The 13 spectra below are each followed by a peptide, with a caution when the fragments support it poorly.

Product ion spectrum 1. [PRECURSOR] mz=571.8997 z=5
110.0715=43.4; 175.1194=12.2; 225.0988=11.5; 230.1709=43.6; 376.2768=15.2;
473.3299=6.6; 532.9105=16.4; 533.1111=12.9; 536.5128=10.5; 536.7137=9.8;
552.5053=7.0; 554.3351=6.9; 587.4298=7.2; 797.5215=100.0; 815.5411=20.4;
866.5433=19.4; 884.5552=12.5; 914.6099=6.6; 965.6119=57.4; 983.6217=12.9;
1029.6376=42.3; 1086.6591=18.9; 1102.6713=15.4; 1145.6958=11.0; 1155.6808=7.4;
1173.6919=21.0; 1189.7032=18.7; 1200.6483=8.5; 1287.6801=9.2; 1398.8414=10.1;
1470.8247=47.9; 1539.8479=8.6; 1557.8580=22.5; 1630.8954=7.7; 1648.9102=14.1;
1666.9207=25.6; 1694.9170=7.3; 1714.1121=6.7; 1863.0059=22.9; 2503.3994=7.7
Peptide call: (+229.16)-K(+229.16)VEVDGSLS(+79.97)DSHVS(+79.97)PPAK(+229.16)R
Confidence: 90%
Other candidates: (+229.16)-K(+229.16)VEVDGS(+79.97)LSDSHVS(+79.97)PPAK(+229.16)R (prob. 5%)
The doubt is over which residue is modified.
Mass error: +0.7 ppm
Cleavages seen: 10 of 18
Protein match: ATPase family AAA domain-containing protein 2B (ATAD2B, Q9ULI0)
Location: 73-91
Neutral mass: 2854.462 Da
Annotation, assuming the first: {"110.0715": "immonium H", "175.1194": "y1", "225.0988": "int SH", "230.1709": "intact tag", "587.4298": "b1", "797.5215": "y5", "815.5411": "b3", "866.5433": "y6-H3PO4", "914.6099": "b4", "965.6119": "y7-H3PO4", "1029.6376": "b5", "1086.6591": "b6", "1102.6713": "y8-H3PO4", "1145.6958": "a7", "1155.6808": "b7-H2O", "1173.6919": "b7", "1189.7032": "y9-H3PO4", "1200.6483": "y8", "1287.6801": "y9", "1470.8247": "b10-H3PO4", "1557.8580": "b11-H3PO4", "1694.9170": "b12-H3PO4"}

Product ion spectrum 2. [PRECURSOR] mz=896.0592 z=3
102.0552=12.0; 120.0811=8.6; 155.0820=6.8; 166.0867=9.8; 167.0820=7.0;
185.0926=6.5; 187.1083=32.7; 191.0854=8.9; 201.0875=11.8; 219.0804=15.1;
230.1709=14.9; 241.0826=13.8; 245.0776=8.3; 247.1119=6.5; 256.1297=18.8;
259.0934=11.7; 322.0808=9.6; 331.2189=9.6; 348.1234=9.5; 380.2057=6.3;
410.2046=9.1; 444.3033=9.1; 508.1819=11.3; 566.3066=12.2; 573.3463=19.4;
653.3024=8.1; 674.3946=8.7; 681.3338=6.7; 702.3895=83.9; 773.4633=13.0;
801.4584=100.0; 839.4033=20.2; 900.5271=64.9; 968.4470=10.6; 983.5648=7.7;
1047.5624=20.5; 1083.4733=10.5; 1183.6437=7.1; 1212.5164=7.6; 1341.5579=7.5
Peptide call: (+229.16)-TLEEVVM(+15.99)AEEEDEGTDRPGS(+79.97)PA
Confidence: 99%
Other candidates: none close
Mass error: -0.4 ppm
Cleavages seen: 9 of 21
Protein match: SAC3 domain-containing protein 1 (SAC3D1, A6NKF1)
Location: 383-404
Neutral mass: 2685.156 Da
Annotation: {"102.0552": "immonium E", "155.0820": "int PG", "187.1083": "y2", "191.0854": "int M(+15.99)A-CO", "201.0875": "int AE", "219.0804": "int M(+15.99)A", "230.1709": "intact tag", "241.0826": "int EE-H2O", "245.0776": "int ED", "247.1119": "int VM(+15.99)", "256.1297": "y3-H3PO4", "259.0934": "int EE", "322.0808": "int PGS(+79.97)", "331.2189": "b1", "348.1234": "int M(+15.99)AE", "410.2046": "y5-H3PO4", "444.3033": "b2", "508.1819": "y5", "566.3066": "y6-H3PO4", "573.3463": "b3", "674.3946": "a4", "681.3338": "y7-H3PO4", "702.3895": "b4", "773.4633": "a5", "801.4584": "b5", "839.4033": "y9-H3PO4", "900.5271": "b6", "968.4470": "y10-H3PO4", "983.5648": "b7-CH4SO", "1047.5624": "b7", "1083.4733": "y11-H3PO4", "1183.6437": "b9-CH4SO", "1212.5164": "y12-H3PO4", "1341.5579": "y13-H3PO4"}

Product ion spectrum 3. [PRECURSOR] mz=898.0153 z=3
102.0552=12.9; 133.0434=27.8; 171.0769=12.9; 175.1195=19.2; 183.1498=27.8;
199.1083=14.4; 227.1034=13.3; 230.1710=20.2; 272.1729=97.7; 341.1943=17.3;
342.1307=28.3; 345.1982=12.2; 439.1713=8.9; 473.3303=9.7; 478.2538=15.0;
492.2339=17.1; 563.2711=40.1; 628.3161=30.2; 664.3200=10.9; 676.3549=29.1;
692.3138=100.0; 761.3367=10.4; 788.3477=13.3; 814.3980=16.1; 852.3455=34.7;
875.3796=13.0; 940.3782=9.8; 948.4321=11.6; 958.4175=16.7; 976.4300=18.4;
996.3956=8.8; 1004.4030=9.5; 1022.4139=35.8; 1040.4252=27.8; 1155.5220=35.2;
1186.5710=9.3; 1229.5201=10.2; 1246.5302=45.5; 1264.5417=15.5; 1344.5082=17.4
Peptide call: (+229.16)-DM(+15.99)AEC(+57.02)STPLPEDC(+57.02)S(+79.97)PTHS(+79.97)PR
Confidence: 95%
Other candidates: none close
Mass error: -0.6 ppm
Cleavages seen: 9 of 19
Protein match: A-kinase anchor protein 13 (AKAP13, Q12802)
Location: 2385-2404
Neutral mass: 2691.024 Da
Annotation: {"102.0552": "immonium E", "133.0434": "immonium C(cam)", "175.1195": "y1", "199.1083": "int TP", "227.1034": "int PE", "230.1710": "intact tag", "272.1729": "y2", "341.1943": "y3-H3PO4", "342.1307": "int PED", "345.1982": "b1", "439.1713": "y3", "478.2538": "y4-H3PO4", "492.2339": "b2", "563.2711": "b3", "628.3161": "b4-CH4SO", "664.3200": "a4", "676.3549": "y6-H3PO4", "692.3138": "b4", "788.3477": "b5-CH4SO", "852.3455": "b5", "875.3796": "b6-CH4SO", "976.4300": "b7-CH4SO", "1022.4139": "b7-H2O", "1040.4252": "b7", "1186.5710": "b9-CH4SO", "1344.5082": "y11-H3PO4"}

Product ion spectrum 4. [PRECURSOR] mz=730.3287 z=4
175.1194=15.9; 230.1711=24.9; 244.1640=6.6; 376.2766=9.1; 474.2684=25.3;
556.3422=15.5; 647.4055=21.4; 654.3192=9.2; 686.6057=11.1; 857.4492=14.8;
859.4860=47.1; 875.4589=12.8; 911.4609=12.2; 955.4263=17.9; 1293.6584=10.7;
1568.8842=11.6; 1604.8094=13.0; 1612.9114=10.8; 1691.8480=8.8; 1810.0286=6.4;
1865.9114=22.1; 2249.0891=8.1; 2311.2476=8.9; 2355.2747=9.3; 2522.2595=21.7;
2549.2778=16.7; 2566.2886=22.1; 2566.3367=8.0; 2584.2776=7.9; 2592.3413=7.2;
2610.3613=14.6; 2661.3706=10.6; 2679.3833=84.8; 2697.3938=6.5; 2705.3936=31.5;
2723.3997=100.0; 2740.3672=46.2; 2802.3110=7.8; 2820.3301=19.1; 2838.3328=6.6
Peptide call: (+229.16)-TRS(+79.97)WDSSSPVDRPEPEAAS(+79.97)PTTR
Confidence: 75%
Other candidates: something else (prob. 25%)
Neutral mass: 2917.286 Da
Annotation: {"175.1194": "y1", "230.1711": "intact tag", "244.1640": "b2++", "474.2684": "y4", "556.3422": "b3-H3PO4", "654.3192": "b3", "857.4492": "b5-H3PO4", "911.4609": "y9-H3PO4", "955.4263": "b5", "1293.6584": "y12-H3PO4", "1604.8094": "y15-H3PO4", "1691.8480": "y16-H3PO4", "1865.9114": "y18-H3PO4"}

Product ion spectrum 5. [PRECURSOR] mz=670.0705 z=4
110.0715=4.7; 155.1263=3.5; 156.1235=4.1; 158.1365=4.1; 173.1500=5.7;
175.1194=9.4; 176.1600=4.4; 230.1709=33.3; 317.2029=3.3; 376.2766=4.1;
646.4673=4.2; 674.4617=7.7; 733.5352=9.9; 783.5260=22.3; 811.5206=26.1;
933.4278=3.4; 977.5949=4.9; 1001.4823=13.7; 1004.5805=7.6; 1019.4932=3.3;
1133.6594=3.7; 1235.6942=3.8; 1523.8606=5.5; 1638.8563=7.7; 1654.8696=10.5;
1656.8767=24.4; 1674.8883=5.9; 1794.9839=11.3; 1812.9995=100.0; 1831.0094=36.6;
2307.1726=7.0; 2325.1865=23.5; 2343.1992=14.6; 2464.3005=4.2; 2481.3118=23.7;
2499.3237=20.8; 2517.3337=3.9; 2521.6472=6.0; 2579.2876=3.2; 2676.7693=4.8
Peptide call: (+229.16)-STGK(+229.16)GDS(+79.97)C(+57.02)DSS(+79.97)EDK(+229.16)K(+229.16)
Confidence: 50%
Other candidates: (+229.16)-STGK(+229.16)GDS(+79.97)C(+57.02)DS(+79.97)SEDK(+229.16)K(+229.16) (prob. 35%); something else (prob. 15%)
The doubt is over which residue is modified.
Protein match: Transcriptional regulator ATRX (ATRX, P46100)
Location: 1067-1081
Neutral mass: 2676.253 Da
Annotation, assuming the first: {"230.1709": "intact tag", "317.2029": "b1", "376.2766": "y1", "733.5352": "y2", "1004.5805": "b6", "1133.6594": "y6-H3PO4"}

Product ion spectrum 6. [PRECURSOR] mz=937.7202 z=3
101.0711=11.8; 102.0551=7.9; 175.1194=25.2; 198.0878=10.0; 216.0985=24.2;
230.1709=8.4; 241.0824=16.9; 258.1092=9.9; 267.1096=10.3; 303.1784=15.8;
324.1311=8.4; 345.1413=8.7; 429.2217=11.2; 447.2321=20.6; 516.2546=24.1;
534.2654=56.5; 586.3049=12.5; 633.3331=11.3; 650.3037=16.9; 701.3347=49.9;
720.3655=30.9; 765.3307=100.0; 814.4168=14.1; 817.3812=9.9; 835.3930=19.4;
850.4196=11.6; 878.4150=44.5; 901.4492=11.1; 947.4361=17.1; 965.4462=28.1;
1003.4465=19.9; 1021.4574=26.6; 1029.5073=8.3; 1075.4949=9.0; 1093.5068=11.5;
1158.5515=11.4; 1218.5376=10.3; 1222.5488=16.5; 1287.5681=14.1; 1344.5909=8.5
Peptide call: (+229.16)-GTM(+15.99)DDISQEEGSS(+79.97)QGEDSVSGSQR
Confidence: 80%
Other candidates: (+229.16)-GTM(+15.99)DDISQEEGS(+79.97)SQGEDSVSGSQR (prob. 20%)
The doubt is over which residue is modified.
Protein match: Structural maintenance of chromosomes protein 1A (SMC1A, Q14683)
Location: 945-968
Neutral mass: 2810.139 Da
Annotation, assuming the first: {"101.0711": "immonium Q", "102.0551": "immonium E", "175.1194": "y1", "198.0878": "int SQ-H2O", "216.0985": "int SQ", "230.1709": "intact tag", "258.1092": "int QE", "303.1784": "y2", "345.1413": "int SQE", "429.2217": "y4-H2O", "447.2321": "y4", "516.2546": "y5-H2O", "534.2654": "y5", "586.3049": "b4-CH4SO", "633.3331": "y6", "650.3037": "b4", "701.3347": "b5-CH4SO", "720.3655": "y7", "765.3307": "b5", "814.4168": "b6-CH4SO", "817.3812": "y8-H2O", "835.3930": "y8", "850.4196": "a6", "878.4150": "b6", "901.4492": "b7-CH4SO", "947.4361": "b7-H2O", "965.4462": "b7", "1003.4465": "y10-H2O", "1021.4574": "y10", "1029.5073": "b8-CH4SO", "1075.4949": "b8-H2O", "1093.5068": "b8", "1158.5515": "b9-CH4SO", "1218.5376": "y12-H3PO4", "1222.5488": "b9"}

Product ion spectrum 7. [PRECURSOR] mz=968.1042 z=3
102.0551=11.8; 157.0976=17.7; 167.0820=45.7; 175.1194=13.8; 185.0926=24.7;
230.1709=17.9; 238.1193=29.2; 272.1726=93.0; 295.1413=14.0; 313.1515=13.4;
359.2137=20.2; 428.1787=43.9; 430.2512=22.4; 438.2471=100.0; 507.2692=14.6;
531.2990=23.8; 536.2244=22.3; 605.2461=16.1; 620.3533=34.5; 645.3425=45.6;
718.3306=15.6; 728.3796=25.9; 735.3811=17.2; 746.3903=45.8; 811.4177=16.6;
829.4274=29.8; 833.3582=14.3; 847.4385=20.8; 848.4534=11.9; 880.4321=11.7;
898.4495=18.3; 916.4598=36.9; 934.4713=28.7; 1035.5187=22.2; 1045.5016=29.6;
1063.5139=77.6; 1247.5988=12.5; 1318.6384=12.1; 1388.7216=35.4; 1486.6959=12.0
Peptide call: (+229.16)-EATNTTSEPSAPSQDLLDLS(+79.97)PS(+79.97)PR
Confidence: 99%
Other candidates: none close
Mass error: +0.8 ppm
Cleavages seen: 13 of 23
Protein match: TOM1-like protein 1 (TOM1L1, O75674)
Location: 302-325
Neutral mass: 2901.291 Da
Annotation: {"102.0551": "immonium E", "157.0976": "int PS-CO", "167.0820": "int PS-H2O", "175.1194": "y1", "185.0926": "int PS", "230.1709": "intact tag", "272.1726": "y2", "295.1413": "int PSQ-H2O", "313.1515": "int PSQ", "359.2137": "b1", "428.1787": "int PSQD", "430.2512": "b2", "438.2471": "y4-H3PO4", "531.2990": "b3", "536.2244": "y4", "605.2461": "y5-H3PO4", "645.3425": "b4", "718.3306": "y6-H3PO4", "728.3796": "b5-H2O", "746.3903": "b5", "829.4274": "b6-H2O", "833.3582": "y7-H3PO4", "847.4385": "b6", "916.4598": "b7-H2O", "934.4713": "b7", "1035.5187": "a8", "1045.5016": "b8-H2O", "1063.5139": "b8", "1247.5988": "b10", "1318.6384": "b11", "1486.6959": "y13-H3PO4"}

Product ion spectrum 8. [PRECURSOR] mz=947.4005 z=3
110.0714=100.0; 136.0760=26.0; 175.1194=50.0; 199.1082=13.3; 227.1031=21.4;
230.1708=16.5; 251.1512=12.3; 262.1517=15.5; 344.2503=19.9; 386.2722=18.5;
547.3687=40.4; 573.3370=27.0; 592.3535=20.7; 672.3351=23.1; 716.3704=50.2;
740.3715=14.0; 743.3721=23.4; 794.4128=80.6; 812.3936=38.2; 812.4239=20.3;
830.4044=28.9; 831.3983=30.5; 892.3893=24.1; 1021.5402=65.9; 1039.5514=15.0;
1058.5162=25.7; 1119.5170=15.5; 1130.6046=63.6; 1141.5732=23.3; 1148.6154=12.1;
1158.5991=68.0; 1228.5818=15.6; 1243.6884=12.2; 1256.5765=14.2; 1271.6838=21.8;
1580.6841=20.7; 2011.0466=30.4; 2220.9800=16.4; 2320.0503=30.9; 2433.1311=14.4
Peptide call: (+229.16)-HTGM(+15.99)ASIDSSAPETTSDS(+79.97)S(+79.97)PTLSR
Confidence: 10%
Other candidates: (+229.16)-HTGM(+15.99)ASIDS(+79.97)SAPETTSDSS(+79.97)PTLSR (prob. 10%); (+229.16)-HTGM(+15.99)ASIDSS(+79.97)APETTSDSS(+79.97)PTLSR (prob. 10%); (+229.16)-HTGM(+15.99)ASIDSSAPETTS(+79.97)DSS(+79.97)PTLSR (prob. 10%); something else (prob. 60%)
The doubt is over which residue is modified.
Neutral mass: 2839.180 Da
Annotation, assuming the first: {"110.0714": "immonium H", "175.1194": "y1", "230.1708": "intact tag", "262.1517": "y2", "573.3370": "y5", "672.3351": "b4", "743.3721": "b5", "812.3936": "b6-H2O", "830.4044": "b6", "1058.5162": "b8"}

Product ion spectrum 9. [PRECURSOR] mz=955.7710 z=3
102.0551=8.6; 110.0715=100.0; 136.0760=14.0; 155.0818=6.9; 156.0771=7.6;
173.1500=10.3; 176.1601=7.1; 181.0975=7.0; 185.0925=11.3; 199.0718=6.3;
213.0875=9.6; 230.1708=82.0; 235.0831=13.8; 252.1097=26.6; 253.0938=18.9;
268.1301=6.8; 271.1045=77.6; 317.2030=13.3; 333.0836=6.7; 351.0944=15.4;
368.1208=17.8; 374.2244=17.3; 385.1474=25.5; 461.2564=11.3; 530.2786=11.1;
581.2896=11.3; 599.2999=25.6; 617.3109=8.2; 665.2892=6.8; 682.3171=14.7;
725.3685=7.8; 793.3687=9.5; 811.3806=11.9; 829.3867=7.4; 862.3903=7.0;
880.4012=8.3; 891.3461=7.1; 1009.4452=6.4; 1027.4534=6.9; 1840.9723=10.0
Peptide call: (+229.16)-SGSSS(+79.97)PDS(+79.97)EITELK(+229.16)FPSINHD
Confidence: 35%
Other candidates: (+229.16)-SGSS(+79.97)SPDS(+79.97)EITELK(+229.16)FPSINHD (prob. 20%); (+229.16)-SGSSS(+79.97)PDSEIT(+79.97)ELK(+229.16)FPSINHD (prob. 20%); (+229.16)-SGSS(+79.97)SPDSEIT(+79.97)ELK(+229.16)FPSINHD (prob. 10%); something else (prob. 15%)
The doubt is over which residue is modified.
Protein match: CTP synthase 1 (CTPS1, P17812)
Location: 571-591
Neutral mass: 2864.291 Da
Annotation, assuming the first: {"102.0551": "immonium E", "110.0715": "immonium H", "185.0925": "int PS", "213.0875": "int PD", "230.1708": "intact tag", "252.1097": "int NH", "253.0938": "y2-H2O", "271.1045": "y2", "317.2030": "b1", "368.1208": "y3-NH3", "374.2244": "b2", "385.1474": "y3", "461.2564": "b3", "530.2786": "b4-H2O", "617.3109": "b5-H3PO4", "665.2892": "y6-NH3", "682.3171": "y6", "811.3806": "y7-H2O", "829.3867": "y7", "1840.9723": "y14-H3PO4"}

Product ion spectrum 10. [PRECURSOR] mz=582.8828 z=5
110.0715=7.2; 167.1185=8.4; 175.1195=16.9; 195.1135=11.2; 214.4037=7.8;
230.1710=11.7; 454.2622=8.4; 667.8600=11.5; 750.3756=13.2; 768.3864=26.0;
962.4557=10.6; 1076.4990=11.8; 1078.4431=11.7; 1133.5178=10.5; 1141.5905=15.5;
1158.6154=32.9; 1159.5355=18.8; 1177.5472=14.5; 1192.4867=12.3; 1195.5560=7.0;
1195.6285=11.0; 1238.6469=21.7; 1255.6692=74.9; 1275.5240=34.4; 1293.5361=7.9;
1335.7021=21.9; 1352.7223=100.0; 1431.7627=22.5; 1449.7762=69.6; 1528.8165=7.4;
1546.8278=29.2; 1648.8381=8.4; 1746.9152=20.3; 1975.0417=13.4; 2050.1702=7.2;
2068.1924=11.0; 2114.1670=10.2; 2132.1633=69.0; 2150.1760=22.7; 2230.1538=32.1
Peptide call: (+229.16)-SHS(+79.97)GTSPDNTAPPPPPPRPQPSHSR
Confidence: 40%
Other candidates: (+229.16)-SHSGTS(+79.97)PDNTAPPPPPPRPQPSHSR (prob. 35%); (+229.16)-S(+79.97)HSGTSPDNTAPPPPPPRPQPSHSR (prob. 10%); (+229.16)-SHSGT(+79.97)SPDNTAPPPPPPRPQPSHSR (prob. 10%)
The doubt is over which residue is modified.
Protein match: RalBP1-associated Eps domain-containing protein 1 (REPS1, Q96D71)
Location: 535-559
Neutral mass: 2909.378 Da
Annotation, assuming the first: {"110.0715": "immonium H", "167.1185": "int PP-CO", "175.1195": "y1", "195.1135": "int PP", "230.1710": "intact tag", "454.2622": "b2", "667.8600": "y12-H2O++", "768.3864": "b6-H3PO4", "1078.4431": "b8", "1141.5905": "y10-NH3", "1158.6154": "y10", "1192.4867": "b9", "1195.5560": "b10-H3PO4", "1238.6469": "y11-NH3", "1255.6692": "y11", "1275.5240": "b10-H2O", "1293.5361": "b10", "1335.7021": "y12-NH3", "1352.7223": "y12", "1431.7627": "y13-H2O", "1449.7762": "y13", "1528.8165": "y14-H2O", "1546.8278": "y14"}

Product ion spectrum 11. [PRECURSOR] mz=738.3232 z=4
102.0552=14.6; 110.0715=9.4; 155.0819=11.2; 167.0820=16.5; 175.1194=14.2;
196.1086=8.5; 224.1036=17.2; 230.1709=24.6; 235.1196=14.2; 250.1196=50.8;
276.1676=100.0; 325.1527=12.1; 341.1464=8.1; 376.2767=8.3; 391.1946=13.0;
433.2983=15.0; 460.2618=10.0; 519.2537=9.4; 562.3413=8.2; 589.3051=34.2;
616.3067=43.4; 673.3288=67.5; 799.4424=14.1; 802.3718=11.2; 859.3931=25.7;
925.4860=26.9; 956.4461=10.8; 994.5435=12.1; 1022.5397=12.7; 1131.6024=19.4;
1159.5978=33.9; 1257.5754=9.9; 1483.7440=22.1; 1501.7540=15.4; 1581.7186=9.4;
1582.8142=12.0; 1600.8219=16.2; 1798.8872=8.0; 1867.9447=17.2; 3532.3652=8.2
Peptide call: (+229.16)-TEEPLGS(+79.97)PHPSGTVES(+79.97)PGEGPQDTR
Confidence: 95%
Other candidates: none close
Mass error: +0.1 ppm
Cleavages seen: 13 of 24
Protein match: Zinc finger protein 446 (ZNF446, Q9NWS9)
Location: 131-155
Neutral mass: 2949.264 Da
Annotation: {"102.0552": "immonium E", "110.0715": "immonium H", "155.0819": "int PG", "175.1194": "y1", "230.1709": "intact tag", "235.1196": "int PH", "276.1676": "y2", "341.1464": "int PQD", "391.1946": "y3", "460.2618": "b2", "519.2537": "y4", "589.3051": "b3", "616.3067": "y5", "673.3288": "y6", "799.4424": "b5", "802.3718": "y7", "859.3931": "y8", "925.4860": "b7-H3PO4", "956.4461": "y9", "1022.5397": "b8-H3PO4", "1159.5978": "b9-H3PO4", "1257.5754": "b9", "1501.7540": "b13-H3PO4", "1581.7186": "b13-H2O", "1600.8219": "b14-H3PO4"}

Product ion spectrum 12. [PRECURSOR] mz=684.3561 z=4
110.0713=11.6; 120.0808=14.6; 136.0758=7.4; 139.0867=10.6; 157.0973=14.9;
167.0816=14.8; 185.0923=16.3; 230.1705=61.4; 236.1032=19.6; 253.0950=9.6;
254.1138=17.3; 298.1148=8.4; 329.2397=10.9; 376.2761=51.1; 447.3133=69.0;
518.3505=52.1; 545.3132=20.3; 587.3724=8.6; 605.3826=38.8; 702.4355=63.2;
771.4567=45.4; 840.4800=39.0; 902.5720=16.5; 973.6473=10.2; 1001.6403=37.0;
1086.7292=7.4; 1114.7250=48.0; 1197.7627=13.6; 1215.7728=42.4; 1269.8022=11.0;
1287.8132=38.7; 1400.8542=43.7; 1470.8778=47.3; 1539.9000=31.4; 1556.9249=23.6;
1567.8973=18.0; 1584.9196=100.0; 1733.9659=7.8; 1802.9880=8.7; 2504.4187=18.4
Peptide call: (+229.16)-VTDK(+229.16)VLTANSNPS(+79.97)S(+79.97)PSAAK(+229.16)
Confidence: 85%
Other candidates: (+229.16)-VTDK(+229.16)VLTANS(+79.97)NPSS(+79.97)PSAAK(+229.16) (prob. 15%)
The doubt is over which residue is modified.
Mass error: -0.2 ppm
Cleavages seen: 12 of 18
Protein match: MRG/MORF4L-binding protein (MRGBP, Q9NV56)
Location: 182-200
Neutral mass: 2733.395 Da
Annotation, assuming the first: {"157.0973": "int PS-CO", "167.0816": "int PS-H2O", "185.0923": "int PS", "230.1705": "intact tag", "329.2397": "b1", "376.2761": "y1", "447.3133": "y2", "518.3505": "y3", "545.3132": "b3", "587.3724": "y4-H2O", "605.3826": "y4", "702.4355": "y5", "771.4567": "y6-H3PO4", "902.5720": "b4", "973.6473": "a5", "1001.6403": "b5", "1086.7292": "a6", "1114.7250": "b6", "1197.7627": "b7-H2O", "1215.7728": "b7", "1400.8542": "b9"}

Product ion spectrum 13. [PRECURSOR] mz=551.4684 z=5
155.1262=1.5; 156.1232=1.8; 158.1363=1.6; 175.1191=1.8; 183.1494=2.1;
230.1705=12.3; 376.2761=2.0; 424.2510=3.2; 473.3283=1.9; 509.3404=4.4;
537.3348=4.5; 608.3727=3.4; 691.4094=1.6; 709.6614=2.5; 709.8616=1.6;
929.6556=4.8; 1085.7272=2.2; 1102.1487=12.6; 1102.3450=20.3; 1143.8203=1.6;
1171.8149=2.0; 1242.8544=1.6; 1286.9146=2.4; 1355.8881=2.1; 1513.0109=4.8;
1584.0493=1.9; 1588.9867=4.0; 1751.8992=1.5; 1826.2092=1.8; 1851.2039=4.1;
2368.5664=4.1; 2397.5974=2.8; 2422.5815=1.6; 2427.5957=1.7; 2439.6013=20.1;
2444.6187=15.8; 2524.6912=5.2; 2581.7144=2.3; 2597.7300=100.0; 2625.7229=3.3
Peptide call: (+229.16)-HGLAT(+79.97)PPLSSTLRSPSHS(+79.97)PEHR
Confidence: 15%
Other candidates: (+229.16)-HGLATPPLSSTLRS(+79.97)PSHS(+79.97)PEHR (prob. 10%); (+229.16)-HGLAT(+79.97)PPLSSTLRS(+79.97)PSHSPEHR (prob. 5%); something else (prob. 70%)
The doubt is over which residue is modified.
Neutral mass: 2752.306 Da
Annotation, assuming the first: {"175.1191": "y1", "230.1705": "intact tag", "424.2510": "b2", "509.3404": "a3", "537.3348": "b3", "608.3727": "b4", "691.4094": "b5-H3PO4"}

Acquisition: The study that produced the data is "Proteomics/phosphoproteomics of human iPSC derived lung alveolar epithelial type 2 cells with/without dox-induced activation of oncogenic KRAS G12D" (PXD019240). Derived from Homo sapiens. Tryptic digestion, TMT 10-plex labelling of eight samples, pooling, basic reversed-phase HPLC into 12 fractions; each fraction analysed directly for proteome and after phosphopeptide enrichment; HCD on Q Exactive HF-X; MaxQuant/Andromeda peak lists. Proteins were digested with trypsin. The instrument in this experiment was Q Exactive HF-X. Peaks come from MaxQuant's processed lists, in which most multiply charged fragments are given as 1+.